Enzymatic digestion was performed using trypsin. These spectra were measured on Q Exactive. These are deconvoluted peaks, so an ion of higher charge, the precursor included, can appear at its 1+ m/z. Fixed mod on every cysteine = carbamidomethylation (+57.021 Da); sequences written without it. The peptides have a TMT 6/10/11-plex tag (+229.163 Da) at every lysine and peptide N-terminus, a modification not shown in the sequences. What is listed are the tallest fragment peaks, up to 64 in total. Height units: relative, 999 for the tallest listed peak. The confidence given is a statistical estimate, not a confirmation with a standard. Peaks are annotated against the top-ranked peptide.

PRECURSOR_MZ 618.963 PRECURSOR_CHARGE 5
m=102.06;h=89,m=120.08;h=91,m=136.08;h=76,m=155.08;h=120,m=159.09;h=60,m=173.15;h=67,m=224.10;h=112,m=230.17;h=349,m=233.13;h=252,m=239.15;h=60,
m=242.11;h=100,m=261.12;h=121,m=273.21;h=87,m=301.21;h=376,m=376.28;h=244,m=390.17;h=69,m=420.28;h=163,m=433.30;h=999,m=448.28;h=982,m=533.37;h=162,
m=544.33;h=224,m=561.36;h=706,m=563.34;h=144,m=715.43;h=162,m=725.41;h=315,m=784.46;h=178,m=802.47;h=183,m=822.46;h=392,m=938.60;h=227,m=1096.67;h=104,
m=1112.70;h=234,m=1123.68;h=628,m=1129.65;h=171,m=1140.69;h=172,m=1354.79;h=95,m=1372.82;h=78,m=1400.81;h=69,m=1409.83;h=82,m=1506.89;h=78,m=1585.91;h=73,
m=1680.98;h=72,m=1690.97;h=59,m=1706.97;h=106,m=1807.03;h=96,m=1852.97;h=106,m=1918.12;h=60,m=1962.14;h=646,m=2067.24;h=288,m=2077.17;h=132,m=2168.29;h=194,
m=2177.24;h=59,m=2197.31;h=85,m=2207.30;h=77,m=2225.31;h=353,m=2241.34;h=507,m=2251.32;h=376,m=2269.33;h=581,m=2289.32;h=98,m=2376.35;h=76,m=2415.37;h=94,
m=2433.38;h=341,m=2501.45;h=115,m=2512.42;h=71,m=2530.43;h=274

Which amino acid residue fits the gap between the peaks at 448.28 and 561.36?
The residue matching the gap of 113.08 is leucine or isoleucine (L/I), residue mass 113.08.

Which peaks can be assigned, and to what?
102.06,immonium E
120.08,immonium F
136.08,immonium Y
155.08,int. PG
224.10,int. PGS-H2O
230.17,cleaved tag
233.13,int. PY-CO
242.11,int. PGS
261.12,int. PY
273.21,a1
301.21,b1
376.28,y1
390.17,int. PYE
420.28,a2
433.30,y2
448.28,b2
533.37,a3
544.33,y3-H2O
561.36,b3
715.43,b5
725.41,y4
784.46,b6-H2O
802.47,b6
822.46,y5
1129.65,b9
1706.97,y11
1962.14,y13
2067.24,b15
2077.17,y14
2168.29,b16
2241.34,a17
2251.32,b17-H2O
2269.33,b17
2289.32,y16
2376.35,y17
2415.37,y18-H2O
2433.38,y18
2512.42,b19-NH3
2530.43,y19

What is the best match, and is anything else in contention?
AFLPGSLVDVRPIKDTTPYEGK (prob. 99%)

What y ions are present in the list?
y1, y2, y4, y5, y11, y13, y14, y16, y17, y18 and y19.

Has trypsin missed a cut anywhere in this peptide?
1 missed, following K14.